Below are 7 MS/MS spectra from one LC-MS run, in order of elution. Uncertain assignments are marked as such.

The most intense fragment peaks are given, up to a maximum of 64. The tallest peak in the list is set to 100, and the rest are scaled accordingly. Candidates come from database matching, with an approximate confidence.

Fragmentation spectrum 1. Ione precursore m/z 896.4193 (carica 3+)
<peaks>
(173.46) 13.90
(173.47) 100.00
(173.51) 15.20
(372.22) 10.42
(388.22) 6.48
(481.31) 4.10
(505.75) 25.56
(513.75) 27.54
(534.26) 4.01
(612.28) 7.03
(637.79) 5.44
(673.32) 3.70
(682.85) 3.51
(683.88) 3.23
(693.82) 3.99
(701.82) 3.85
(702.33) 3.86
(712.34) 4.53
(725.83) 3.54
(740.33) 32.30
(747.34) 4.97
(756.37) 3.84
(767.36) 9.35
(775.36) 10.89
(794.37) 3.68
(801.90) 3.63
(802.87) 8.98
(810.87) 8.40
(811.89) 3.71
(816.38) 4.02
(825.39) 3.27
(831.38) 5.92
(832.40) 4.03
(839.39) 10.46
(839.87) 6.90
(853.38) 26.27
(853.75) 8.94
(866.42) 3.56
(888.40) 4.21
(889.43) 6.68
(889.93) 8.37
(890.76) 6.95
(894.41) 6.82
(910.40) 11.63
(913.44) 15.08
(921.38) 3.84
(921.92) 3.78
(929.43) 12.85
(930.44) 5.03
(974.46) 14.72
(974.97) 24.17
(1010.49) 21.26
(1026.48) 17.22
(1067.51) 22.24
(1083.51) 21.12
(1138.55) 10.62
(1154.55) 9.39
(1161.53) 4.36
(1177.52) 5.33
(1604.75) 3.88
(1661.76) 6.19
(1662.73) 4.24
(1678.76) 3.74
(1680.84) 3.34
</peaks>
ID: GAPGDRGEP(ox)GPP(ox)GPAGFAGPPGADGQP(ox)GAK (30%)
Observed mass: 2686.236 Da
Identified fragments:
y4: 388.22
y9: 816.38
y10: 913.44
y11: 1010.49
y11 2+: 505.75
y12: 1067.51
y12 2+: 534.26
y13: 1138.55
y20 2+: 889.43
y22 2+: 974.46
b8: 740.33
b9: 853.38
b10: 910.40
b13: 1177.52
b14 2+: 637.79
b15 2+: 673.32
b16 2+: 701.82
b17 2+: 775.36
b18 2+: 810.87
b19 2+: 839.39
y19-NH3 2+: 832.40
a8: 712.34
a9: 825.39
precursor-NH3 3+: 890.76
internal-PGDRGE: 612.28
y20 2+ iso1: 889.93
y22 2+ iso1: 974.97

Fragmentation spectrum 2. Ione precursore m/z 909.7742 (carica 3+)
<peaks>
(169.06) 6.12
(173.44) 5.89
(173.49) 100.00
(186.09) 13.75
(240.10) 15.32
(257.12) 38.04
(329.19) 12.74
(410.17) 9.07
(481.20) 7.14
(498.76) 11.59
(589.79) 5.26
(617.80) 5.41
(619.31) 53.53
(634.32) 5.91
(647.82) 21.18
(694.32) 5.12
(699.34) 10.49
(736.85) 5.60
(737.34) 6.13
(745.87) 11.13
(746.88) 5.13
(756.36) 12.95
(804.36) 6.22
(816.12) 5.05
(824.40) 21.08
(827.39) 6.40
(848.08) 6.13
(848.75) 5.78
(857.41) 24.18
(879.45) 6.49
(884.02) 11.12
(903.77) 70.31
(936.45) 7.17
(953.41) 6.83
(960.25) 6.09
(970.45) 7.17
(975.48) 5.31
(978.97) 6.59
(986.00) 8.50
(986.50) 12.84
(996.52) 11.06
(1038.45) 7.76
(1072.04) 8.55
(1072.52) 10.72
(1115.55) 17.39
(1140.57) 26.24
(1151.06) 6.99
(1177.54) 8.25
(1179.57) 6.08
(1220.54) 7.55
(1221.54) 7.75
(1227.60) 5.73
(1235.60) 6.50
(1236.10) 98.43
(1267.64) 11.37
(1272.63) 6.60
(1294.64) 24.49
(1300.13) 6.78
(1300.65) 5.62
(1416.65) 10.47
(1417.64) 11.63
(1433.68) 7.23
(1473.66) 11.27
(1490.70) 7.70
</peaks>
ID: QGAP(ox)GASGDRGPP(ox)GPVGPP(ox)GLTGPSGEPGR (70%)
Observed mass: 2726.301 Da
Identified fragments:
y3: 329.19
y7: 699.34
y8: 756.36
y9: 857.41
y12: 1140.57
y13 2+: 619.31
y14: 1294.64
y14 2+: 647.82
y19 2+: 879.45
y21 2+: 986.00
y24 2+: 1115.55
y25 2+: 1151.06
y26 2+: 1179.57
y27 2+: 1236.10
y27 3+: 824.40
y28 3+: 848.08
y29 2+: 1300.13
b2: 186.09
b3: 257.12
b16: 1433.68
b17: 1490.70
b2-NH3: 169.06
b3-NH3: 240.10
b5-NH3: 410.17
b6-NH3: 481.20
b11-NH3: 953.41
b14-NH3: 1220.54
b16-NH3: 1416.65
b17-NH3: 1473.66
b17-H2O 2+: 736.85
b17-NH3 2+: 737.34
precursor-H2O 3+: 903.77
y21 2+ iso1: 986.50
b14-NH3 iso1: 1221.54

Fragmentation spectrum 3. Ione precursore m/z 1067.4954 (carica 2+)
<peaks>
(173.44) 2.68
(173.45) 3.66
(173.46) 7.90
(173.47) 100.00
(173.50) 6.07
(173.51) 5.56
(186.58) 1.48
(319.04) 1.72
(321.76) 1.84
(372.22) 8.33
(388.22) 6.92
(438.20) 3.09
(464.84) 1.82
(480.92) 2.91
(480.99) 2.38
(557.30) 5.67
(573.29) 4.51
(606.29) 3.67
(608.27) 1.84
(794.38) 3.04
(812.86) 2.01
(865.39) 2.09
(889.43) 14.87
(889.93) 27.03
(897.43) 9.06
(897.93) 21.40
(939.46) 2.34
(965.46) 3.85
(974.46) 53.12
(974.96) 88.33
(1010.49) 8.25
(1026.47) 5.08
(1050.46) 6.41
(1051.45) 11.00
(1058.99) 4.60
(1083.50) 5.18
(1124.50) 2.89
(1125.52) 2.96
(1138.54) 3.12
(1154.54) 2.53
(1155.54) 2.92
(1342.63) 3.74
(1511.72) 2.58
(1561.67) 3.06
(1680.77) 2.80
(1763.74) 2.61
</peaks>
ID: none found
Observed mass: 2132.976 Da

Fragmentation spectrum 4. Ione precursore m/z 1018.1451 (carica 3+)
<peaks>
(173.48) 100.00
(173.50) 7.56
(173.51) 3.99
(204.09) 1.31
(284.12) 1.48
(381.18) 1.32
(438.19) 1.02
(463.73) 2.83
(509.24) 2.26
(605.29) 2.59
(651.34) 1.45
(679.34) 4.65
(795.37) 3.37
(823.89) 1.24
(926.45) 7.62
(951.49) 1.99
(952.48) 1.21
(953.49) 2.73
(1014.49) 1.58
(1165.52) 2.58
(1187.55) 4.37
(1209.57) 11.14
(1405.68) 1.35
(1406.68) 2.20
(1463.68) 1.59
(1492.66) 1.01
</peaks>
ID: GLP(ox)GPP(ox)GAP(ox)GPQGFQGPPGEPGEPGASGPMGPR (35%)
Observed mass: 3051.413 Da
Identified fragments:
y10: 926.45
y10 2+: 463.73
y13: 1209.57
y13 2+: 605.29
y17 2+: 795.37
y18 2+: 823.89
y25 2+: 1187.55
b8: 679.34
b15: 1406.68
internal-PGE: 284.12
internal-P(ox)GPP(ox): 381.18
internal-P(ox)GPP(ox)GA: 509.24

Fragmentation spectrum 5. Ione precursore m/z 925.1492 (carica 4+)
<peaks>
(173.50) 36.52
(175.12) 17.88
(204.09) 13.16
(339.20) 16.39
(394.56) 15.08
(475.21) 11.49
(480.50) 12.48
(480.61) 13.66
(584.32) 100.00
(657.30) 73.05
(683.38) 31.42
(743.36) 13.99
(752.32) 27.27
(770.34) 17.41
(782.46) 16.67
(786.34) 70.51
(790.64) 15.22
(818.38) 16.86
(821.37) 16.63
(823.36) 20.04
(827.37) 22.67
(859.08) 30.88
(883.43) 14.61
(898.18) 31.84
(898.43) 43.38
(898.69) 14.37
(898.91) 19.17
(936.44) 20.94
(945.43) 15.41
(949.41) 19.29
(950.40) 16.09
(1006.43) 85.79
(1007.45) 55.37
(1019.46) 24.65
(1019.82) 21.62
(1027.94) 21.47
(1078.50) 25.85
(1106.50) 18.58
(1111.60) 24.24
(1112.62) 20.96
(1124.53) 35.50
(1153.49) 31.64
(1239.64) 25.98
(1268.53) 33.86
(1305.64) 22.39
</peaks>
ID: GSQGSQGPAGPPGP(ox)P(ox)GPP(ox)GP(ox)P(ox)GPSGGGYDFGYEGDFYR (10%); alternatively GSQGSQGPAGPPGP(ox)P(ox)GP(ox)P(ox)GPP(ox)GPSGGGYDFGYEGDFYR (10%); alternatively GSQGSQGPAGPPGPP(ox)GP(ox)P(ox)GP(ox)P(ox)GPSGGGYDFGYEGDFYR (10%)
The peaks do not settle the modification site.
Observed mass: 3696.568 Da
Identified fragments (first sequence):
y1: 175.12
y5: 657.30
y6: 786.34
y7: 949.41
y7 2+: 475.21
y8: 1006.43
y9: 1153.49
y10: 1268.53
b9: 770.34
b10: 827.37
b13: 1078.50
b9-H2O: 752.32

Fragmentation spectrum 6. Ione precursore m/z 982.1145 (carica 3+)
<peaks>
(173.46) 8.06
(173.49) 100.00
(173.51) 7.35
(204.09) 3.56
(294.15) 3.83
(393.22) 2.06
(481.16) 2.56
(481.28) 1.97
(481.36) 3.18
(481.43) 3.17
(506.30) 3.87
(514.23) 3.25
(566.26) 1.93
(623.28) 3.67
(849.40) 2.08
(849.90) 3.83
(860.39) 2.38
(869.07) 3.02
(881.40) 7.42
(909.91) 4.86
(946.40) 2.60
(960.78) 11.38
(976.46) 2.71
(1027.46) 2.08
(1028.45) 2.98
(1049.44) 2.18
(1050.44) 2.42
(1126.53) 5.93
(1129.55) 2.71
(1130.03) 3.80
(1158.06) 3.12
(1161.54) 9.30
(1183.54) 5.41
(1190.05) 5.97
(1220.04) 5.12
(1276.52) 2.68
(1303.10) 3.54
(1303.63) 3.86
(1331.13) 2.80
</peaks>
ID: GPEGPQGPP(ox)GHVGPP(ox)GP(ox)DEC(cm)EILDIVM(ox)K (20%); alternatively GPEGPQGPP(ox)GHVGP(ox)P(ox)GPDEC(cm)EILDIVM(ox)K (20%)
The peaks do not settle the modification site.
Observed mass: 2943.322 Da
Identified fragments (first sequence):
y2: 294.15
y3: 393.22
y4: 506.30
y15 2+: 881.40
y16 2+: 909.91
y21 2+: 1161.54
y22 2+: 1190.05
y25 2+: 1331.13
b6: 566.26
b7: 623.28
b11: 1027.46
b11 2+: 514.23
b12: 1126.53
b13: 1183.54
b21 2+: 1049.44
b24 2+: 1220.04
y15-CH4SO 2+: 849.40
precursor-CH4SO 3+: 960.78
precursor-NH3 3+: 976.46
y15-CH4SO 2+ iso1: 849.90

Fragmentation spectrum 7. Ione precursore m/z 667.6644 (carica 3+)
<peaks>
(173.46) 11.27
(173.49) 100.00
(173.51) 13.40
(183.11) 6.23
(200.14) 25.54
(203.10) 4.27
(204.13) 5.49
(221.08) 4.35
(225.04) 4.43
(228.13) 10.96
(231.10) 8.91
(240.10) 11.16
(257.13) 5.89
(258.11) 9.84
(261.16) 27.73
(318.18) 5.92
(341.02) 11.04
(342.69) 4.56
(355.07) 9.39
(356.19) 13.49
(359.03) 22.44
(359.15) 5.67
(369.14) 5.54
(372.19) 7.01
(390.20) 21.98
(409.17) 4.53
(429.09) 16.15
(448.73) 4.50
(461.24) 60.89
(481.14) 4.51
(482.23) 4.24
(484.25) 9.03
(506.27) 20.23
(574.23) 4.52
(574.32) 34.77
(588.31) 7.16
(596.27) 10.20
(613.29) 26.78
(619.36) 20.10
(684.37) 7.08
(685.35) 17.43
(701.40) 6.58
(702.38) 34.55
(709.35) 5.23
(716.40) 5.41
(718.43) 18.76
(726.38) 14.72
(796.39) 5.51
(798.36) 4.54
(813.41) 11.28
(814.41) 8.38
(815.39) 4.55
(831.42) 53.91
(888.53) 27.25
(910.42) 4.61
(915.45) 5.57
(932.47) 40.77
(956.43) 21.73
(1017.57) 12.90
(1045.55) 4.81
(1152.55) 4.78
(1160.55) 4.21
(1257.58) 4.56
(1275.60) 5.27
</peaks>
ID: NLQQEIS(fo)DLTEQIAEGGK (85%)
Precursor error: +0.8 ppm; Observed mass: 1999.971 Da
Identified fragments:
y2: 204.13
y3: 261.16
y4: 390.20
y5: 461.24
y6: 574.32
y7: 702.38
y8: 831.42
y9: 932.47
y10: 1045.55
y12: 1275.60
b2: 228.13
b3: 356.19
b4: 484.25
b5: 613.29
b6: 726.38
b8: 956.43
y4-H2O: 372.19
y7-H2O: 684.37
y7-NH3: 685.35
y7-H2O 2+: 342.69
y8-H2O: 813.41
y9-NH3: 915.45
y12-H2O: 1257.58
b5-NH3: 596.27
b6-NH3: 709.35
b10-H2O: 1152.55
a2: 200.14
internal-TE-CO: 203.10
internal-TE: 231.10
internal-QE-H2O: 240.10
internal-QQ: 257.13
internal-QE: 258.11

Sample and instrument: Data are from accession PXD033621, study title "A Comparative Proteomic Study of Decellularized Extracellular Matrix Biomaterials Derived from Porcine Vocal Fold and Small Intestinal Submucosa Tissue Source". The sample was prepared from Sus scrofa. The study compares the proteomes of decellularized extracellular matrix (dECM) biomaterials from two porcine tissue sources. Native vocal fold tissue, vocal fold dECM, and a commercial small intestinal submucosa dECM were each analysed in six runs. Sample conditions: material: vocal fold; treatment: decellularized. Protease used: trypsin. Data acquired on Orbitrap Fusion.